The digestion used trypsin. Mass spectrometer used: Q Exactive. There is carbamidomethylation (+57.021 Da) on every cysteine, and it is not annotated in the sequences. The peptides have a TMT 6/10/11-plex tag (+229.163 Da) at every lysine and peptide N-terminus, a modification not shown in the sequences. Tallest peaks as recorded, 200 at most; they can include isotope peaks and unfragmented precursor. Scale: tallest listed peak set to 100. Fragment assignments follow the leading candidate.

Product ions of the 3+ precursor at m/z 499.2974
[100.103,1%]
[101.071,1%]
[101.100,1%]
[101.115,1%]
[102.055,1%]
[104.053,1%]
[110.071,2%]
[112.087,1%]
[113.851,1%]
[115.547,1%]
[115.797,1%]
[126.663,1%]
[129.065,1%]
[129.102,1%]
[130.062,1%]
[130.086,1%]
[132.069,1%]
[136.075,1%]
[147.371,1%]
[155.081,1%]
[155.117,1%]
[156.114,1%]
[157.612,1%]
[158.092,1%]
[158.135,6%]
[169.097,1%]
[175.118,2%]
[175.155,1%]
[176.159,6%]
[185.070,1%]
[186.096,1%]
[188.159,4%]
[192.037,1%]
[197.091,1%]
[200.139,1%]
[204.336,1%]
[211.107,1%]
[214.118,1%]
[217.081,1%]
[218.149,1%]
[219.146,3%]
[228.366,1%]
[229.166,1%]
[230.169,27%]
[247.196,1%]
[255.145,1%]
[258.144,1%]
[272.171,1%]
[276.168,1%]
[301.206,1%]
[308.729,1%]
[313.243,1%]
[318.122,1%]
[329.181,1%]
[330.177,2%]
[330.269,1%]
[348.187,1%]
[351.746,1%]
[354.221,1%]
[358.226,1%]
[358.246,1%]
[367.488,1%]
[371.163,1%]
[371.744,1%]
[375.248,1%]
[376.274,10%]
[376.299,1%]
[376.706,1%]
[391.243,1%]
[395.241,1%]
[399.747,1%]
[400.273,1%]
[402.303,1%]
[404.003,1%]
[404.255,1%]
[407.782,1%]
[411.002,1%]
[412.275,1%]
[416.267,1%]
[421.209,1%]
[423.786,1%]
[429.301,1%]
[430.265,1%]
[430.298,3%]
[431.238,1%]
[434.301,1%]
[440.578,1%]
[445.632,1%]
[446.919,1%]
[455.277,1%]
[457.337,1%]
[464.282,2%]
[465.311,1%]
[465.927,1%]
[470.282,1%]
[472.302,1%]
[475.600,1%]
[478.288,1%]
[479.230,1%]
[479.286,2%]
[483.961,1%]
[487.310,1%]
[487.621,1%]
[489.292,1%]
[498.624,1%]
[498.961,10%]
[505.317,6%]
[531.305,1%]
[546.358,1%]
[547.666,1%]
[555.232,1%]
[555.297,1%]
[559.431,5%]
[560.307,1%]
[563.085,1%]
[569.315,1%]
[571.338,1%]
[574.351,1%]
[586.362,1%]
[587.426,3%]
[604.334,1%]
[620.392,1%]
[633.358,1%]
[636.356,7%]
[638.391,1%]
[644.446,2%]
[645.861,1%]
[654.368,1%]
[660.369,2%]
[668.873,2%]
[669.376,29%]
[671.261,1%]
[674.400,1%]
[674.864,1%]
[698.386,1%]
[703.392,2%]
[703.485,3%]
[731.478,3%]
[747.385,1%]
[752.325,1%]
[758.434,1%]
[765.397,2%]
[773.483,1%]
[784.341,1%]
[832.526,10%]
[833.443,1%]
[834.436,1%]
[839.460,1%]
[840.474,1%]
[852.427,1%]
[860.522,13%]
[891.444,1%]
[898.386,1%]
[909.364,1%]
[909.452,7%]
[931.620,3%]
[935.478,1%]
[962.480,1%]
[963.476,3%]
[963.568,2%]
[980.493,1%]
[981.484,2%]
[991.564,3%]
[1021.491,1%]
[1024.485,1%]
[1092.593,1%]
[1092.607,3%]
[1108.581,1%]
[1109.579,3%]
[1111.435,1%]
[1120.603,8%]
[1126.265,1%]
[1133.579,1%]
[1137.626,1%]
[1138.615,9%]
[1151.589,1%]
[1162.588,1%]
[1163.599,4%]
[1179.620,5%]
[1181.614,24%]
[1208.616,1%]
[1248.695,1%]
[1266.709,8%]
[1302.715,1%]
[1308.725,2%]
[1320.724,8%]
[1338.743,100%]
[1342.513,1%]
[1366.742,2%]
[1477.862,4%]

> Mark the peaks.
- y1 +K, 376.274
- y2 +E, 505.317
- y3 +M, 636.356
- y4 +E, 765.397
- y5 +S, 852.427
- y6 +G, 909.452
- b1 +K, 587.426
- b2 +G, 644.446
- b3 +S, 731.478
- b4 +E, 860.522
- b5 +M, 991.564
- b6 +E, 1120.603
- y2-H2O, 487.310
- y4-H2O, 747.385
- y6-H2O, 891.444
- a1, 559.431
- a3, 703.485
- a4, 832.526
- a5, 963.568
- a6, 1092.607
- imm E, 102.055
- imm M, 104.053
- tag ion, 230.169

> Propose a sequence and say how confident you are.
KGSEMEK (99%)

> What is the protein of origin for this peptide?
Uncharacterized protein (NEMVEDRAFT_v1g236748, A7RYG0), residues 739 to 745.